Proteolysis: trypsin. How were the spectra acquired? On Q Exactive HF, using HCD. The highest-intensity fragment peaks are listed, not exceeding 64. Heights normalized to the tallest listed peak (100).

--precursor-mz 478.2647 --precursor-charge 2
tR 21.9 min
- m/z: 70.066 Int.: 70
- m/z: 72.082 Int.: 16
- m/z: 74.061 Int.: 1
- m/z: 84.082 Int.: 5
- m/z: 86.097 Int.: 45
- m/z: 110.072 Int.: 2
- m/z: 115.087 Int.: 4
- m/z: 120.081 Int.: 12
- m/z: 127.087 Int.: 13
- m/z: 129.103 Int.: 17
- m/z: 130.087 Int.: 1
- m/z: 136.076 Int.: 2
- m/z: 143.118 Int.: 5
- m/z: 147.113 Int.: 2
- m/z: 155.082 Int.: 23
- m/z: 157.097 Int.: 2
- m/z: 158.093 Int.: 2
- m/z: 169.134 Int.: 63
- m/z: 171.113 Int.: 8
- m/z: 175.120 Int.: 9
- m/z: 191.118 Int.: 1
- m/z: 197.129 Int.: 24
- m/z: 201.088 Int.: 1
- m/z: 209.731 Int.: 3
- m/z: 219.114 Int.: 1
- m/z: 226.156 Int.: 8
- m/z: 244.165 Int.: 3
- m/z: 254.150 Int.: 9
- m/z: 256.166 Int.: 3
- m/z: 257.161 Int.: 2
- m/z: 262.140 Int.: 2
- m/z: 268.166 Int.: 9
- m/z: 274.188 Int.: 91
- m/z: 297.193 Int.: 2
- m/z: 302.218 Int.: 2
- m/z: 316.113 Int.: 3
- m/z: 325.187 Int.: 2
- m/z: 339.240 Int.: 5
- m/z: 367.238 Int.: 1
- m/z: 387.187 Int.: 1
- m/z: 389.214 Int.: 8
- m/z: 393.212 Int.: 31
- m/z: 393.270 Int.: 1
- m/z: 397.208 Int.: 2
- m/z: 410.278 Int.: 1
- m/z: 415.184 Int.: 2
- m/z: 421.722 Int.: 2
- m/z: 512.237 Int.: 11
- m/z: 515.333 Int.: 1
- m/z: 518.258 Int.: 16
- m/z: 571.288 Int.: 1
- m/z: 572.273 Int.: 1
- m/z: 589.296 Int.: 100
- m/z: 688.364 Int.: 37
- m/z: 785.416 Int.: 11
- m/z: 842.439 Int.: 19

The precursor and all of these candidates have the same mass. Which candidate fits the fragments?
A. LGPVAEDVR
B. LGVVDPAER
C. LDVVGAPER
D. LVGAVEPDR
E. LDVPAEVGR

The peptide is LGPVAEDVR (A).

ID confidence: very strong
Fragment assignments: 175.120 is y(1), 274.188 is y(2), 389.214 is y(3), 518.258 is y(4), 589.296 is y(5), 688.364 is y(6), 785.416 is y(7), 393.212 is y(7)++, 842.439 is y(8), 421.722 is y(8)++, 171.113 is b(2), 268.166 is b(3), 367.238 is b(4), 158.093 is y(1)-NH3, 257.161 is y(2)-NH3, 571.288 is y(5)-H2O, 572.273 is y(5)-NH3, 143.118 is a(2), 339.240 is a(4), 127.087 is GP-CO internal, 155.082 is GP internal, 169.134 is PV-CO internal, 197.129 is PV internal, 201.088 is AE internal, 254.150 is GPV internal, 316.113 is AED internal, 325.187 is GPVA internal, 397.208 is PVAE internal, 415.184 is VAED internal, 512.237 is PVAED internal, 70.066 is immonium P, 72.082 is immonium V, 86.097 is immonium L/I